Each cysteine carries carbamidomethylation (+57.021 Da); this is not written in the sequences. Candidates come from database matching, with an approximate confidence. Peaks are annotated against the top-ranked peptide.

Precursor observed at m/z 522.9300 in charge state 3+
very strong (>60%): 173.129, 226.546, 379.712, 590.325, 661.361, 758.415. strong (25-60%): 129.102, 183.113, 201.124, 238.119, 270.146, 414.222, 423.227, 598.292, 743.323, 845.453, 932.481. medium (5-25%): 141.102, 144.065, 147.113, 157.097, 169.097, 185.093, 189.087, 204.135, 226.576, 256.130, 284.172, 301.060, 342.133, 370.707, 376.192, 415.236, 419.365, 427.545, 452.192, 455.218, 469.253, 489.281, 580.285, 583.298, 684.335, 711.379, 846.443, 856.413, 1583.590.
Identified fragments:
y1-H2O 129.102
y5 598.292
b7 743.323
b8 856.413
y6 711.379
y10++ 583.298
y4 469.253
y5-H2O 580.285
y2 284.172
a2 189.087
y1 147.113
Plausible peptides:
  DTGKPEDLIEANHK, 0.90
PTMs: none; Formula: C66H107N19O25; Calculated monoisotopic mass: 1565.7686 Da; Share of listed intensity explained: 18%; Bonds covered: 7 of 13; Protein: Glucose-1-phosphate thymidylyltransferase (SAMN02745226_01612, A0A1M7T6P6); Taxon: Fervidobacterium gondwanense; Precursor neutral mass: 1565.768 Da; Order taken from the database: D1-K4, P5-D7, A11-N12
Further peaks fit a co-eluting peptide: LSSPATLNSR [z=2] - b2 201.124, y3 376.192, y4 489.281, y5 590.325, y6 661.361, y7 758.415, y8 845.453, y9 932.481

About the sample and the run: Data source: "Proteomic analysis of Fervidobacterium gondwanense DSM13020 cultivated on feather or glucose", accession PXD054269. Taxonomy: Fervidobacterium gondwanense DSM 13020. Proteins extracted by bead-beating, short SDS-PAGE migration, single band excised, cysteine alkylation, trypsin digestion; peptides analysed on Orbitrap Exploris 480 in data-dependent mode; spectral counting quantification. Conditions of this sample: strain: DSM 13020; genome: CP126501. Digestion of the proteins employed trypsin. Acquisition instrument: Orbitrap Exploris 480.